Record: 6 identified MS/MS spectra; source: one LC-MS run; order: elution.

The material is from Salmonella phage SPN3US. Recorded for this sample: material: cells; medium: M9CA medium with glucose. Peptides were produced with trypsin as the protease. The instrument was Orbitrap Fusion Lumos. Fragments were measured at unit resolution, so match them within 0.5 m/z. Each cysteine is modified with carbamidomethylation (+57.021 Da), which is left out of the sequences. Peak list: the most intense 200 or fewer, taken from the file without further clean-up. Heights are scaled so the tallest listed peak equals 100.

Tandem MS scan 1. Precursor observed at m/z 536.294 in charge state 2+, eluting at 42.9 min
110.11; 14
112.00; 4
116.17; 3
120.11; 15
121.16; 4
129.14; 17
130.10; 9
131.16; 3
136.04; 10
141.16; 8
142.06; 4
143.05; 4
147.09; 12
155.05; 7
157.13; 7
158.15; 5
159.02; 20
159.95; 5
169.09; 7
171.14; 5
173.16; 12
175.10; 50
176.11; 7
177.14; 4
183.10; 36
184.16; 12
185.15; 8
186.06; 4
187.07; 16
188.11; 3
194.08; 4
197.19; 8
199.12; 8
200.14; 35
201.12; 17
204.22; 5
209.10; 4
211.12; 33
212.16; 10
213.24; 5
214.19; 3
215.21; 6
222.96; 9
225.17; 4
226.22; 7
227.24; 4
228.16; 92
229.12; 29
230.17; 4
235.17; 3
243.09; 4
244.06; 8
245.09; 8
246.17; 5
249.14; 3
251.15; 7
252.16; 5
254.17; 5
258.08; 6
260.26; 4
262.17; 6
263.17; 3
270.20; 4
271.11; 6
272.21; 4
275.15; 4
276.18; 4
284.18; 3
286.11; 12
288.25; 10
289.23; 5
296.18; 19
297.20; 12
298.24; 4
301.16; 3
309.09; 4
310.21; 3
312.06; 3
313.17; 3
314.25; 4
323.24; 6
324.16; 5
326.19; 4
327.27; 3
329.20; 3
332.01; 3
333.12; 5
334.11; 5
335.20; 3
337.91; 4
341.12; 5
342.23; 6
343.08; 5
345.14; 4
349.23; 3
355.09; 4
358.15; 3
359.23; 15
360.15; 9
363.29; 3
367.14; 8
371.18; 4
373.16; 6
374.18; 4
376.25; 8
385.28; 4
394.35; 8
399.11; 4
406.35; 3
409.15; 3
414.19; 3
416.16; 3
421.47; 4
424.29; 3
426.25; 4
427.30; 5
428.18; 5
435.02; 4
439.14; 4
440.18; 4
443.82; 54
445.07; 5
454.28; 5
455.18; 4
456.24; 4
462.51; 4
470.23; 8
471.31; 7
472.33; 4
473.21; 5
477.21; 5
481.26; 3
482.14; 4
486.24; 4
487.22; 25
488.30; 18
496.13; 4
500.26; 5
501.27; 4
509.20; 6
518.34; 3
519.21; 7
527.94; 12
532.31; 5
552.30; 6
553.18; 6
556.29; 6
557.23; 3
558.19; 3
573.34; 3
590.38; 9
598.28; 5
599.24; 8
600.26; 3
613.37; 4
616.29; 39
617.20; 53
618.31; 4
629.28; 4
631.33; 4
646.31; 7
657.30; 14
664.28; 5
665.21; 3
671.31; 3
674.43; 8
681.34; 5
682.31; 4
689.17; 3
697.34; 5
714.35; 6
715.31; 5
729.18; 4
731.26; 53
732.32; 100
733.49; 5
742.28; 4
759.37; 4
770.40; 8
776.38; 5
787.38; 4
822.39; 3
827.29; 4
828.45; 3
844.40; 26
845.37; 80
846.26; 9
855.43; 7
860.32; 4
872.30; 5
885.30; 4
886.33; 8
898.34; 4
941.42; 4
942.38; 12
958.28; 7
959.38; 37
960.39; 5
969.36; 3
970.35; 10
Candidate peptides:
* LNIDEQAIR (confident, 99%)
Intensity explained: 22%; Observed mass: 1070.573 Da
Labelled peaks: 175.10 y1+, 288.25 y2+, 359.23 y3+, 487.22 y4+, 244.06 y4++, 616.29 y5+, 731.26 y6+, 844.40 y7+, 228.16 b2+, 599.24 y5-NH3+, 211.12 b2-NH3+, 439.14 b4-NH3+, 200.14 a2+, 313.17 a3+, 600.26 y5-NH3+ iso1

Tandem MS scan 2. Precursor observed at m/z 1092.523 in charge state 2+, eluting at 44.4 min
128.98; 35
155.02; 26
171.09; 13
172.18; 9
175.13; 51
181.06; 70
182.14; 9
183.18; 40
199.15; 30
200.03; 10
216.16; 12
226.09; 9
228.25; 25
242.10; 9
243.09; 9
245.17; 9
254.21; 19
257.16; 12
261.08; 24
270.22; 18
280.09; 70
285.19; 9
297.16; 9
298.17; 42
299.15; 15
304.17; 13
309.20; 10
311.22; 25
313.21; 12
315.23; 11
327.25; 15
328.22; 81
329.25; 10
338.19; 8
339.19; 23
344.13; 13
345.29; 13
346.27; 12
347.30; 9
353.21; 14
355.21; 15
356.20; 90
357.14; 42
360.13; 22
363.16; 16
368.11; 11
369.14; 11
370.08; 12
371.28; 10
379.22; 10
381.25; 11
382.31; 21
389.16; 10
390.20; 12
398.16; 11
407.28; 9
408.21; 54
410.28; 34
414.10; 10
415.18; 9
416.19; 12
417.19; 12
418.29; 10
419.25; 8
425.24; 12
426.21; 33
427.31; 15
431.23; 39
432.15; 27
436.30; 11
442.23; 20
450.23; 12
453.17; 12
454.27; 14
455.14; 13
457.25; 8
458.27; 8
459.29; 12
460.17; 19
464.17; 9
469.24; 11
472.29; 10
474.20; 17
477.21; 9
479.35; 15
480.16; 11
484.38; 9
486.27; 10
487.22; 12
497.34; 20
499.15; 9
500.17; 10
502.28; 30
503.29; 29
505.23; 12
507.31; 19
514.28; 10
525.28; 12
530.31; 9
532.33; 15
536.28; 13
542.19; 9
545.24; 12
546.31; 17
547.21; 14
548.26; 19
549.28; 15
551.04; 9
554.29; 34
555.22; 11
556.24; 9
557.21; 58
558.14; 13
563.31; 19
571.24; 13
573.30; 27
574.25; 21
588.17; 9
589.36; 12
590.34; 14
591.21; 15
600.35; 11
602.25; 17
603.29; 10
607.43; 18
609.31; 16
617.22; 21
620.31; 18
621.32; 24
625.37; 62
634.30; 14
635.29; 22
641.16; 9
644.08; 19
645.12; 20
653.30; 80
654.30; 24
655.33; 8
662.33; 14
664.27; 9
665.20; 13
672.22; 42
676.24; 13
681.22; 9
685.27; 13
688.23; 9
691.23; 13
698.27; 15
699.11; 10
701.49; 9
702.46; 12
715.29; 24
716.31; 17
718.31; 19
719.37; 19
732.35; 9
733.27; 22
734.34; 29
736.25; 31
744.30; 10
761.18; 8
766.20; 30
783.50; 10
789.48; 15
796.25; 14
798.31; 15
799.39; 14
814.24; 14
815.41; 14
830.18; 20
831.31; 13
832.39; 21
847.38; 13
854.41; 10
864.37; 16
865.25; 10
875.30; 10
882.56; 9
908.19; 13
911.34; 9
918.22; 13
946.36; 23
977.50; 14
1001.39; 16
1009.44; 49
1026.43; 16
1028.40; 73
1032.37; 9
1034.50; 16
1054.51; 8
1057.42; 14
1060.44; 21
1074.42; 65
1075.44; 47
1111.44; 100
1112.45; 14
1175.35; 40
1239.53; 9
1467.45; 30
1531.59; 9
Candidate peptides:
* KAGVPTVPGSDGPLGDDM[Oxidation]NANR (probable, 90%)
Intensity explained: 23%; Observed mass: 2183.031 Da
Labelled peaks: 175.13 y1+, 360.13 y3+, 474.20 y4+, 621.32 y5+, 736.25 y6+, 1175.35 y11+, 1531.59 y15+, 766.20 y15++, 1028.40 y21++, 257.16 b3+, 356.20 b4+, 453.17 b5+, 554.29 b6+, 653.30 b7+, 1009.44 b11+, 338.19 b4-H2O+, 339.19 b4-NH3+, 436.30 b5-NH3+, 536.28 b6-H2O+, 635.29 b7-H2O+, 732.35 b8-H2O+, 789.48 b9-H2O+, 328.22 a4+, 425.24 a5+, 625.37 a7+, 555.22 b6+ iso1, 654.30 b7+ iso1

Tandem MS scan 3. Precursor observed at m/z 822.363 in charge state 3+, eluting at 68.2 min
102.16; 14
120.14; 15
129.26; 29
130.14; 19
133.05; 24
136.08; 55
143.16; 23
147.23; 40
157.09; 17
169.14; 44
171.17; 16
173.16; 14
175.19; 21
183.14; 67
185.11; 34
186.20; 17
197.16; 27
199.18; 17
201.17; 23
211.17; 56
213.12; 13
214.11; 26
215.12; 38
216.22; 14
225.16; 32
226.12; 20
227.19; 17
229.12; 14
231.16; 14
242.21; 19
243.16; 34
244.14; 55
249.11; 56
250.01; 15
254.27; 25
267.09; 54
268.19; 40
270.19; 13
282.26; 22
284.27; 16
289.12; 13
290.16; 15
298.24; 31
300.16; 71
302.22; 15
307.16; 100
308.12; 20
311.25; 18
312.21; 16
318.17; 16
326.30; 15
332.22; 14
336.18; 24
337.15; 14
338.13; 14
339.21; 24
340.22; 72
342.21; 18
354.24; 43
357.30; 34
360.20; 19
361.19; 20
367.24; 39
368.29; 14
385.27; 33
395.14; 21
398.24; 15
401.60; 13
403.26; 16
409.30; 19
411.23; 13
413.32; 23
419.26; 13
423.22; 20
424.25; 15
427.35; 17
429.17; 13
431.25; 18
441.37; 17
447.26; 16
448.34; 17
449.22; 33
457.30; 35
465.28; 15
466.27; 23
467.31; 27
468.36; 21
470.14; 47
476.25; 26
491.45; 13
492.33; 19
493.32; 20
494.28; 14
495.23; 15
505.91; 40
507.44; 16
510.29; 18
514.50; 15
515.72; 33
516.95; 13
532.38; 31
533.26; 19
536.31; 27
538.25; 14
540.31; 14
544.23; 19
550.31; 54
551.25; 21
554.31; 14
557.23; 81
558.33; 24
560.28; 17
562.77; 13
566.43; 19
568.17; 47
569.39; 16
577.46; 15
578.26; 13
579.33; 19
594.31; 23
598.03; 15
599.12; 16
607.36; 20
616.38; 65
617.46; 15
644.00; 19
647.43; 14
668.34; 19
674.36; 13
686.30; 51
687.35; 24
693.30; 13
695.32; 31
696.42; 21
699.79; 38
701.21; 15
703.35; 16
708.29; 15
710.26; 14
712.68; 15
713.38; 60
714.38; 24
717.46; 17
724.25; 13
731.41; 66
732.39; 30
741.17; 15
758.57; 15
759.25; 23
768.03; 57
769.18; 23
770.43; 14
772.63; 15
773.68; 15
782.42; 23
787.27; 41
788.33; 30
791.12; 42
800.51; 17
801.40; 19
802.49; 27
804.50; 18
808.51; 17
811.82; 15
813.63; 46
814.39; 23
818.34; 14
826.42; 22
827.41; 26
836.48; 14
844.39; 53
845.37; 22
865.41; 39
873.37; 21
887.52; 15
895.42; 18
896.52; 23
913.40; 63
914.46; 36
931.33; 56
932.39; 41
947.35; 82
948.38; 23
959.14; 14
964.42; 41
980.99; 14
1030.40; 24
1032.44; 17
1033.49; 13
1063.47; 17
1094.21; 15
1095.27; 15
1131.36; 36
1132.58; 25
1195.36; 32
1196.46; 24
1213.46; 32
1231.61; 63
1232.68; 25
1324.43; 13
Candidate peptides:
* EHSLTYISPLETM[Oxidation]CTESYCK (confident, 99%)
Intensity explained: 24%; Observed mass: 2464.067 Da
Labelled peaks: 147.23 y1+, 307.16 y2+, 470.14 y3+, 557.23 y4+, 686.30 y5+, 787.27 y6+, 947.35 y7+, 1195.36 y9+, 1324.43 y10+, 768.03 y12++, 267.09 b2+, 354.24 b3+, 568.17 b5+, 731.41 b6+, 844.39 b7+, 289.12 y2-H2O+, 249.11 b2-H2O+, 449.22 b4-H2O+, 826.42 b7-H2O+, 913.40 b8-H2O+, 136.08 Imm-Y, 558.33 y4+ iso1, 687.35 y5+ iso1, 732.39 b6+ iso1, 845.37 b7+ iso1, 914.46 b8-H2O+ iso1, 948.38 y7+ iso1, 1196.46 y9+ iso1

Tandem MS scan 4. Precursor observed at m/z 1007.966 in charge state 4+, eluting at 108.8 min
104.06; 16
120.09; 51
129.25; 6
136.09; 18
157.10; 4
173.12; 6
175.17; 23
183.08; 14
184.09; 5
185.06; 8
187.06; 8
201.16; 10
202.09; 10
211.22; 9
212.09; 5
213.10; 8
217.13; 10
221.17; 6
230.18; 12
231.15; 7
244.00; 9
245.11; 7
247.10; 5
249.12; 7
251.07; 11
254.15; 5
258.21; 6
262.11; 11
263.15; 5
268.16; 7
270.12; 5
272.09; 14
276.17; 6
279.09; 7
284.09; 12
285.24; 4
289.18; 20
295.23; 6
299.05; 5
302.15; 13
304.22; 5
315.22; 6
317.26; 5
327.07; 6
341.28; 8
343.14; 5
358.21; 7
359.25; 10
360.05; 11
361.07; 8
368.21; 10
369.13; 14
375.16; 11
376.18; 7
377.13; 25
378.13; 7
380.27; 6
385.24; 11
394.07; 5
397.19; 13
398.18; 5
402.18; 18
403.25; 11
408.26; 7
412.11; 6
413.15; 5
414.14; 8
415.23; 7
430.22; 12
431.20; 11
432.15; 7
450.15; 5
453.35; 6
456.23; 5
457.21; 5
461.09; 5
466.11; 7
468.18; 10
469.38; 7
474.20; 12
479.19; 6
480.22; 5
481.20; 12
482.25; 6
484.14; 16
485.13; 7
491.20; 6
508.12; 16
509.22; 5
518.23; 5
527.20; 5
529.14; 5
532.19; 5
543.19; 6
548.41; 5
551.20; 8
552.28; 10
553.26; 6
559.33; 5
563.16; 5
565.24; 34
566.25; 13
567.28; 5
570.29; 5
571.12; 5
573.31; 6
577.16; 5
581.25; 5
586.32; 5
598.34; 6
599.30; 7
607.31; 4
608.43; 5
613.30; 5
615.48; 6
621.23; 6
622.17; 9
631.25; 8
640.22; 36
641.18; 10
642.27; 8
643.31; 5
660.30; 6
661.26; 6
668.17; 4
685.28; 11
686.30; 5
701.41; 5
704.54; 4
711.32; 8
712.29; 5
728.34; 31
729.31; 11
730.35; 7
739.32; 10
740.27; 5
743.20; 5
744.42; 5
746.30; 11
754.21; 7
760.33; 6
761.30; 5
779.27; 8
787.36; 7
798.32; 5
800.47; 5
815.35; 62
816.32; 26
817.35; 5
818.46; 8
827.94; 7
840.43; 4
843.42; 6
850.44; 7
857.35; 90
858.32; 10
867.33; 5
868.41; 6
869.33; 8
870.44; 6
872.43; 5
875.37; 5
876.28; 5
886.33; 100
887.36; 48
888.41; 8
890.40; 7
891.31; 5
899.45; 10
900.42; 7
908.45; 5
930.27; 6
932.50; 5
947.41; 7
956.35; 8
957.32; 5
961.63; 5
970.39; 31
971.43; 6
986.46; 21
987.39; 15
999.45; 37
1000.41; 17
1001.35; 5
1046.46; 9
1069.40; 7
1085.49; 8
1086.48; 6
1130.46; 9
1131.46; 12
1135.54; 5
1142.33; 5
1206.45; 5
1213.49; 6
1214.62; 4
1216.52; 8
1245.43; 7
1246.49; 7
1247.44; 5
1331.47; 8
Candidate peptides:
* EATFQTTEPTRDEFPLGEAGDVMFNDMIASYYINR (probable, 90%)
Intensity explained: 31%; Organism: Salmonella phage; Observed mass: 4027.835 Da
Labelled peaks: 175.17 y1+, 289.18 y2+, 402.18 y3+, 565.24 y4+, 728.34 y5+, 815.35 y6+, 886.33 y7+, 999.45 y8+, 1130.46 y9+, 201.16 b2+, 302.15 b3+, 577.16 b5+, 779.27 b7+, 272.09 y2-NH3+, 183.08 b2-H2O+, 284.09 b3-H2O+, 104.06 Imm-M, 120.09 Imm-F, 136.09 Imm-Y, 566.25 y4+ iso1, 729.31 y5+ iso1, 816.32 y6+ iso1, 887.36 y7+ iso1, 1000.41 y8+ iso1

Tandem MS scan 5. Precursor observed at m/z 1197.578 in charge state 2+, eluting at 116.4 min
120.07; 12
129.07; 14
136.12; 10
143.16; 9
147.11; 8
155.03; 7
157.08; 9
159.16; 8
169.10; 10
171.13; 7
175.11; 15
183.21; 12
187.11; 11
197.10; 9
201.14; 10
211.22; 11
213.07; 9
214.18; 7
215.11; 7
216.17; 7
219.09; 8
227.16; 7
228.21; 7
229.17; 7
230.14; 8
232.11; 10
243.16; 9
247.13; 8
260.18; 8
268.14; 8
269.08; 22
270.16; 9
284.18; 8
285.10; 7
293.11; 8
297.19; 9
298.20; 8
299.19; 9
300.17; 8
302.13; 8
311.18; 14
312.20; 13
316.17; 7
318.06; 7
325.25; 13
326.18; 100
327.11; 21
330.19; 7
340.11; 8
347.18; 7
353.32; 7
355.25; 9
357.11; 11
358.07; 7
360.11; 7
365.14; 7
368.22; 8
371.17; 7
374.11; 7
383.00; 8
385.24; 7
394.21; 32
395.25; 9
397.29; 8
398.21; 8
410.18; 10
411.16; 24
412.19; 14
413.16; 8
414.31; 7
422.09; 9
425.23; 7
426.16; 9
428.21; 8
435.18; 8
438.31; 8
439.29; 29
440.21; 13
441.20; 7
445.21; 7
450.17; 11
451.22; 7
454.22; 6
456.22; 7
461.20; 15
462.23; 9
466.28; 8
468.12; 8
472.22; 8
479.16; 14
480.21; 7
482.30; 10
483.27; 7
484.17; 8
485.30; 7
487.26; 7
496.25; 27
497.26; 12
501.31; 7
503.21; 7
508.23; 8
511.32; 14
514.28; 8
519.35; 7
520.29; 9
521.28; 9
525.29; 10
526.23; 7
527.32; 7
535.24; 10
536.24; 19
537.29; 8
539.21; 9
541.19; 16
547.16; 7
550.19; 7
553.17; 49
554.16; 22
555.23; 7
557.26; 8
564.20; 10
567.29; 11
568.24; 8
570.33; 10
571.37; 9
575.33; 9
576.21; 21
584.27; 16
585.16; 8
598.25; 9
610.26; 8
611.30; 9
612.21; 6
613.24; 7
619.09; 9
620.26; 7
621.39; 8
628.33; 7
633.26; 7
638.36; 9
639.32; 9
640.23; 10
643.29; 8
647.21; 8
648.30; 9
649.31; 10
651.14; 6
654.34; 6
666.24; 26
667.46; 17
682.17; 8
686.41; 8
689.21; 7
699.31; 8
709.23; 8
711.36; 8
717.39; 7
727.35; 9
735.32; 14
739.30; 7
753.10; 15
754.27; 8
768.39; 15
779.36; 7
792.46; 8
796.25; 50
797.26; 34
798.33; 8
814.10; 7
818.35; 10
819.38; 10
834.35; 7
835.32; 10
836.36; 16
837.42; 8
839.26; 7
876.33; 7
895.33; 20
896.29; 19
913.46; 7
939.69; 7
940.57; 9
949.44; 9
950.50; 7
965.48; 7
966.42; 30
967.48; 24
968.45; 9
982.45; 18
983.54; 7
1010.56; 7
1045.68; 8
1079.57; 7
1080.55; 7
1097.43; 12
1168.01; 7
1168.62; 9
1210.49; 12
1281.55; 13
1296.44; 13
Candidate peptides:
* TEYM[Oxidation]VASESVALDTLGFEFLR (probable, 90%)
Intensity explained: 11%; Observed mass: 2393.141 Da
Labelled peaks: 175.11 y1+, 435.18 y3+, 564.20 y4+, 768.39 y6+, 982.45 y8+, 1097.43 y9+, 1210.49 y10+, 1281.55 y11+, 394.21 b3+, 541.19 b4+, 640.23 b5+, 157.08 y1-H2O+, 965.48 y8-NH3+, 1079.57 y9-H2O+, 213.07 b2-H2O+, 711.36 y5+ or b6+, 120.07 Imm-F, 136.12 Imm-Y, 395.25 b3+ iso1, 983.54 y8+ iso1

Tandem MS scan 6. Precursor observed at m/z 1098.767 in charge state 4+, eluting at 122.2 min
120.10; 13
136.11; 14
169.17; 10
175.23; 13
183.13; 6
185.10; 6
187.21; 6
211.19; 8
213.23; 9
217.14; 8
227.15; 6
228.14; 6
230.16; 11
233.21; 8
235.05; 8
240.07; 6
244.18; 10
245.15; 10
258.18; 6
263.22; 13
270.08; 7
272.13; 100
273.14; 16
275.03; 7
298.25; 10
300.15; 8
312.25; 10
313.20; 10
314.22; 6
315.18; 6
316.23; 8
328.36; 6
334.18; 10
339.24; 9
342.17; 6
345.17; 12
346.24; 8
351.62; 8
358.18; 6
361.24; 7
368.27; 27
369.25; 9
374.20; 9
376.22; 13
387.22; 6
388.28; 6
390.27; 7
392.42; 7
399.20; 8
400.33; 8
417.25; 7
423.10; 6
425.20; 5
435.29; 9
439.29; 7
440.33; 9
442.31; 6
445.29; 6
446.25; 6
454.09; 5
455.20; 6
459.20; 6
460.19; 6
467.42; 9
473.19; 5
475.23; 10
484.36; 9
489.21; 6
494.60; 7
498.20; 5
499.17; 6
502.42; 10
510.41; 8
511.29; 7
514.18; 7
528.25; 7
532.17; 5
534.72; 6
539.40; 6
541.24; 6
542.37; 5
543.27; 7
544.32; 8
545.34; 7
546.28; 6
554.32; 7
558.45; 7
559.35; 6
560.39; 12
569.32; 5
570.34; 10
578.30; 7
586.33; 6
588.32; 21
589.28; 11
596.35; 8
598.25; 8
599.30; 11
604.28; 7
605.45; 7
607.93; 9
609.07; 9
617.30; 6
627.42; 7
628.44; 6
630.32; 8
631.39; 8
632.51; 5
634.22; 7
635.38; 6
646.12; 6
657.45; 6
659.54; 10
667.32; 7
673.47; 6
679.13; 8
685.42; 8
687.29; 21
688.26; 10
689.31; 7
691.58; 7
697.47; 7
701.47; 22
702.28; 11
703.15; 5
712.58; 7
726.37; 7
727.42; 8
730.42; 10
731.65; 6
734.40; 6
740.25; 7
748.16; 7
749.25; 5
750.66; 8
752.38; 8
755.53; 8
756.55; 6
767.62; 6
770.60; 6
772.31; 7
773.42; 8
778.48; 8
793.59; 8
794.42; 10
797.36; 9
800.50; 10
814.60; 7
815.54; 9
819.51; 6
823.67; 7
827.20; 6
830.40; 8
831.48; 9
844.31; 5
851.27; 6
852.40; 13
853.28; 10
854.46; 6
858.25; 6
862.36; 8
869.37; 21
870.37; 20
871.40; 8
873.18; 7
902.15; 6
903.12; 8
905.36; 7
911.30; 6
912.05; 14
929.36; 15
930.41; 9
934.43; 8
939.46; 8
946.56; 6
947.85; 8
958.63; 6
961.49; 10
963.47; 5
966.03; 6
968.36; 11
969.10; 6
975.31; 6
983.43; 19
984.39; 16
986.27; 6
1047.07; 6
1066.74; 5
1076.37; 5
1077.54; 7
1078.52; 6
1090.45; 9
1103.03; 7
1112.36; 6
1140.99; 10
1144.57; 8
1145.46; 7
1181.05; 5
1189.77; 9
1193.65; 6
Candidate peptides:
* VPYDIVLEM[Oxidation]DEINDDFADTDTVLVIGANDTVNPAAQDDPR (probable, 90%)
Intensity explained: 18%; Observed mass: 4391.039 Da
Labelled peaks: 175.23 y1+, 272.13 y2+, 630.32 y5+, 772.31 y7+, 869.37 y8+, 435.29 y8++, 983.43 y9+, 475.23 b4+, 588.32 b5+, 687.29 b6+, 800.50 b7+, 852.40 y8-NH3+, 169.17 a2+, 120.10 Imm-F, 136.11 Imm-Y, 589.28 b5+ iso1, 688.26 b6+ iso1